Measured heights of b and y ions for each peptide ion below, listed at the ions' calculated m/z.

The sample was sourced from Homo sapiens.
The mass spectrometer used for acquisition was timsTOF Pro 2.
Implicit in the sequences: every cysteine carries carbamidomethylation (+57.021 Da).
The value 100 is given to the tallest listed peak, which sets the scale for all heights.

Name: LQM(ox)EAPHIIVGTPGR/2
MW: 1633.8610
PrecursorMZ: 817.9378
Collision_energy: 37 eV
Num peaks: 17
329.19 95 y3
389.19 100 b3
430.24 73 y4
487.26 59 y5
518.23 63 b4
586.33 40 y6
589.27 11 b5
699.41 77 y7
812.50 54 y8
823.38 90 b7
936.46 22 b8
1046.61 71 y10
1049.54 47 b9
1117.65 40 y11
1148.61 72 b10
1246.69 43 y12
1306.68 27 b12

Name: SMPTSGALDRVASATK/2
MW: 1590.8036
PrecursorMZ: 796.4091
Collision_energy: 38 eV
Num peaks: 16
219.08 64 b2
406.23 36 y4
417.18 54 b4
576.34 48 y6
732.44 53 y7
847.46 100 y8
960.55 47 y9
1031.58 41 y10
1088.61 13 y11
1115.55 14 b11
1175.64 72 y12
1186.59 59 b12
1273.62 46 b13
1276.69 25 y13
1344.66 11 b14
1373.74 52 y14

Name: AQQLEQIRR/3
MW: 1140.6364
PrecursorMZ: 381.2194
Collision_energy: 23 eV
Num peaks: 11
200.10 22 b2
286.68 26 y4^2+
351.21 31 y5^2+
407.75 35 y6^2+
441.25 32 b4
444.30 40 y3
471.78 100 y7^2+
535.81 47 y8^2+
572.36 30 y4
701.41 55 y5
814.49 12 y6

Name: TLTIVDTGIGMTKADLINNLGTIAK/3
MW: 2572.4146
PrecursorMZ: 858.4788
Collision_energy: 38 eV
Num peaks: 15
316.19 68 b3
331.23 36 y3
415.74 89 y8^2+
643.37 30 b6
736.43 37 y14^2+
744.41 38 b7
830.46 39 y16^2+
830.47 30 y8
887.00 31 y17^2+
915.51 100 y18^2+
1023.55 70 y20^2+
1071.58 9 b21^2+
1073.08 40 y21^2+
1129.62 35 y22^2+
1180.15 67 y23^2+

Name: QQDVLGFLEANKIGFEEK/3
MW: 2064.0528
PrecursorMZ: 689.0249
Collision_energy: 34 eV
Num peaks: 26
257.12 7 b2
276.16 21 y2
405.20 19 y3
471.22 24 b4
518.28 27 y9^2+
552.27 18 y4
582.80 23 y10^2+
609.29 28 y5
639.34 60 y11^2+
641.33 25 b6
672.35 21 b12^2+
712.87 37 y12^2+
722.37 53 y6
741.39 50 y13^2+
757.40 4 b14^2+
788.39 18 b7
797.93 100 y14^2+
847.46 43 y15^2+
850.47 11 y7
904.98 42 y16^2+
964.51 23 y8
969.00 46 y17^2+
1035.55 11 y9
1164.59 4 y10
1215.60 5 b11
1277.67 17 y11

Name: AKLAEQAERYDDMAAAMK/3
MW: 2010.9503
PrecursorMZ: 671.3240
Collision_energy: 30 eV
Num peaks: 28
278.15 52 y2
313.22 45 b3
384.26 30 b4
420.23 29 y4
491.26 21 y5
499.27 44 b9^2+
513.30 46 b5
586.27 19 y10^2+
622.31 65 y6
638.32 40 b11^2+
641.36 20 b6
686.31 34 y12^2+
695.83 26 b12^2+
737.33 29 y7
750.33 42 y13^2+
761.35 29 b13^2+
796.87 24 b14^2+
814.86 55 y14^2+
832.39 33 b15^2+
841.44 35 b8
850.37 98 y15^2+
852.36 26 y8
867.91 11 b16^2+
906.92 100 y16^2+
933.43 30 b17^2+
970.96 22 y17^2+
1015.42 24 y9
1171.52 42 y10